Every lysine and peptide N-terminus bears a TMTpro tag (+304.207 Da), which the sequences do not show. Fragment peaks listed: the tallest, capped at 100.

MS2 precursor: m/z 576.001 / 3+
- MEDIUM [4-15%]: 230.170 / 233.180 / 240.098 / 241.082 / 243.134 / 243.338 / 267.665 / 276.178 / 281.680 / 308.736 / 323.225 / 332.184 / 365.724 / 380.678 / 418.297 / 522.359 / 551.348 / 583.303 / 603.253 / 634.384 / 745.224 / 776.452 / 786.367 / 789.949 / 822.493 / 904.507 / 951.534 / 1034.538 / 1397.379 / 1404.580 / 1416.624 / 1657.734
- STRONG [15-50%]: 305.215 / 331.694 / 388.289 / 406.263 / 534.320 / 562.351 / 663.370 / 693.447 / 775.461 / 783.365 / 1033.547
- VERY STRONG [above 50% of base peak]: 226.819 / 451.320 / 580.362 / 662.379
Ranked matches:
#1 TQQIEELQ(deam)K	confident
Elemental formula: C63[13C]14H130N14[15N]4O25
Monoisotopic mass: 1724.9806 Da
Matched intensity: 53%
Cleavages seen: 8 of 8
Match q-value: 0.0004
Explained peaks: IE internal = 243.134; tag ion = 305.215; b1 = 406.263; y1 = 451.320; b2 = 534.320; y2-H2O = 562.351; y2 = 580.362; a3 = 634.384; b3 = 662.379; y3 = 693.447; b4 = 775.461; y4 = 822.493; b5 = 904.507; y5 = 951.534; b6 = 1033.547

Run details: Proteins were subjected to digestion with trypsin. Note that the instrument was Orbitrap Fusion Lumos.